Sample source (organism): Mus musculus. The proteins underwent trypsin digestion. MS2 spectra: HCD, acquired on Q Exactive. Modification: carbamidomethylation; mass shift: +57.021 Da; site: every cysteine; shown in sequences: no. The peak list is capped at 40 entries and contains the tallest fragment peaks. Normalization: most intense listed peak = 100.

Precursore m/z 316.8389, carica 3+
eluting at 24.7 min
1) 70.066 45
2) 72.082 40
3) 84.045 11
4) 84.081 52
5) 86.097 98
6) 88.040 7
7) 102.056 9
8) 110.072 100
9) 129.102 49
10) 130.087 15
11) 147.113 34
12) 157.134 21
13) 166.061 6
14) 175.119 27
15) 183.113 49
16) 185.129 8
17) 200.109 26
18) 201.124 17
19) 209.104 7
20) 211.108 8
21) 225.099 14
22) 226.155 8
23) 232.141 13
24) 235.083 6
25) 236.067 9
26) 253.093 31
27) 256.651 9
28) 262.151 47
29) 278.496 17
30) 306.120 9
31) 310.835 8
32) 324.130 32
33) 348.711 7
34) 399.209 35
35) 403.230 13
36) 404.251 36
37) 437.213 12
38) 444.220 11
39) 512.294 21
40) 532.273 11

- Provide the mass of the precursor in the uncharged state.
  Neutral mass = 3 × (m/z − 1.00728) = 947.495 Da.

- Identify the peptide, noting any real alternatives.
  - DHAILHSR 99%

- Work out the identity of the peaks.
  immonium L/I (86.097), a1 (88.040), immonium H (110.072), internal AI-CO (157.134), y1 (175.119), internal AI (185.129), y3(2+) (200.109), internal HA (209.104), a2 (225.099), b2-H2O (235.083), b2 (253.093), y4(2+) (256.651), y2 (262.151), y7(3+) (278.496), b3-H2O (306.120), p-H2O(3+) (310.835), b3 (324.130), y6(2+) (348.711), y3 (399.209), b4 (437.213), y4 (512.294)